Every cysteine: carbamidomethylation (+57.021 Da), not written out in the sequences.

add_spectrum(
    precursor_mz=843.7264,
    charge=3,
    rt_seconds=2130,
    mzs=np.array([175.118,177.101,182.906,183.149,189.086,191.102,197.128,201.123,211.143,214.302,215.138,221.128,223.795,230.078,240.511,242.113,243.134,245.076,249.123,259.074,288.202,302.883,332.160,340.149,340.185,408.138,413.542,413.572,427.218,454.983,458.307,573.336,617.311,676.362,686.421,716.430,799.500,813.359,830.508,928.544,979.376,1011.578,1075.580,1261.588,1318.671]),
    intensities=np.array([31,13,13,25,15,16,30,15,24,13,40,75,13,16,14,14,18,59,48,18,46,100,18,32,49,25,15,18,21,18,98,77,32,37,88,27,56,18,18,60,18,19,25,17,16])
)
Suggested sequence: ELDEYFTQANDQM[Oxidation]EIIDGLIR
Estimated probability: 0.90
Chemical formula: C109H169N27O40S | Theoretical neutral mass: 2528.1741 Da | Error: -6.6 ppm | Intensity explained: 57% | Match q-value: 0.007 | Protein's organism: Mus musculus | Measured neutral mass: 2528.157 Da
Interpreted peaks: 175.118 (y(1)), 215.138 (a(2)), 221.128 (int(FT-CO)), 230.078 (int(ND)), 243.134 (b(2)), 245.076 (int(DE)), 249.123 (int(FT)), 288.202 (y(2)), 340.149 (b(3)-H2O), 408.138 (int(DEY)), 458.307 (y(4)), 573.336 (y(5)), 686.421 (y(6)), 799.500 (y(7)), 928.544 (y(8)), 1011.578 (y(9)-CH4SO), 1075.580 (y(9)), 1318.671 (y(11))

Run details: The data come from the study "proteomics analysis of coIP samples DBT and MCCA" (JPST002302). Material from Mus musculus was analysed. Recorded for this sample: treatment: anti-MCCA antibody pull-down. Peptides were generated by digestion with trypsin. Mass spectrometer Q Exactive, fragmentation HCD.